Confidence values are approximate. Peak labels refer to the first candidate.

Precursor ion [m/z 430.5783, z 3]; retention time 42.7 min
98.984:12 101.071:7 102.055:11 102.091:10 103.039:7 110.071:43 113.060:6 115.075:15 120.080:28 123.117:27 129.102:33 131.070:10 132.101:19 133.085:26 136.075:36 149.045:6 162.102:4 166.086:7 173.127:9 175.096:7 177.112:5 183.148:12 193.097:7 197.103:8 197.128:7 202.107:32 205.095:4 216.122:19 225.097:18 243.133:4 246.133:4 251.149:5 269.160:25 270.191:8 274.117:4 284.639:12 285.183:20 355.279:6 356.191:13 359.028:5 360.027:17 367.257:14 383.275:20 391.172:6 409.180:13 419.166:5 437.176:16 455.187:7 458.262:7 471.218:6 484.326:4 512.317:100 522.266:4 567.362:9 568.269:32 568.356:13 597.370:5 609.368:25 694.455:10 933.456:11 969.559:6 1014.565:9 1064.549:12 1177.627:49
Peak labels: 132.101 -> y(1), 269.160 -> y(2), 356.191 -> y(3), 471.218 -> y(4), 568.269 -> y(5), 284.639 -> y(5)++, 270.191 -> b(2), 383.275 -> b(3), 512.317 -> b(4), 609.368 -> b(5), 251.149 -> y(2)-H2O, 355.279 -> a(3), 484.326 -> a(4), 437.176 -> int(PDSH), 102.055 -> immonium E, 110.071 -> immonium H
First choice: RLIEPIPDSHI
Posterior probability: 99%
Lower-ranked matches: none found
Chemical formula: C58H96N16O17
Precursor error: -0.7 ppm
Cleavages seen: 9 of 10
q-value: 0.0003
Source protein: E3 ubiquitin-protein ligase Midline-1 (MID1, O15344)
Protein positions: 160-170
Neutral mass: 1288.713 Da
Order not shown by the fragments: R1-L2

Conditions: Sample origin: Homo sapiens. Protease treatment was omitted before the peptides were measured. MS used: Q Exactive.